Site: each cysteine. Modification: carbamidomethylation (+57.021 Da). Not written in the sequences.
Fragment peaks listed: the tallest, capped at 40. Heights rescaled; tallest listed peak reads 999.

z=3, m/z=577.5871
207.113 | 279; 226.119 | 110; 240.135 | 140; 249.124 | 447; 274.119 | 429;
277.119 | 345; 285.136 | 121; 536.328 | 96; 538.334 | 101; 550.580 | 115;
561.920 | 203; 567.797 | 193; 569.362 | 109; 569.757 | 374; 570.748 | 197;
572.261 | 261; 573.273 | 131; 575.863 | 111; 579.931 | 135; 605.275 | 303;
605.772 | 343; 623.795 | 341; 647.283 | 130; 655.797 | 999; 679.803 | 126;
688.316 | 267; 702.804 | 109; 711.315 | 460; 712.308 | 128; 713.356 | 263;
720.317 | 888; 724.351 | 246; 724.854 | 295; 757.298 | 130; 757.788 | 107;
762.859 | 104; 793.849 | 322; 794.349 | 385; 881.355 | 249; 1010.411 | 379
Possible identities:
1. GSFETAKECGQM[Oxidation]QNK [99%]
Mods: oxidation on M12 | Chemical formula: C69H111N21O27S2 | Bond coverage: 7 of 14 | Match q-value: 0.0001 | From protein: UBX domain-containing protein 7 (UBXN7, O94888) | Protein positions: 152-166 | Organism: Homo sapiens
Fragment matches: {"881.36": "y7+", "569.76": "y9++", "605.28": "y10++", "655.80": "y11++", "720.32": "y12++", "793.85": "y13++", "1010.41": "b9+", "647.28": "y5-NH3+", "573.27": "y10-CH4SO++", "623.80": "y11-CH4SO++", "688.32": "y12-CH4SO++", "711.32": "y12-H2O++", "274.12": "b3-H2O+", "249.12": "int FE-CO", "277.12": "int FE", "605.77": "y10++ isotope", "794.35": "y13++ isotope"}

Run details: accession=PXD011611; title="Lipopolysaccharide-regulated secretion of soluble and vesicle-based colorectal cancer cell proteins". The sample is from Homo sapiens. Experimental condition: health: colorectal cancer. Digestion enzyme: trypsin. Data were collected with HCD fragmentation on Q Exactive.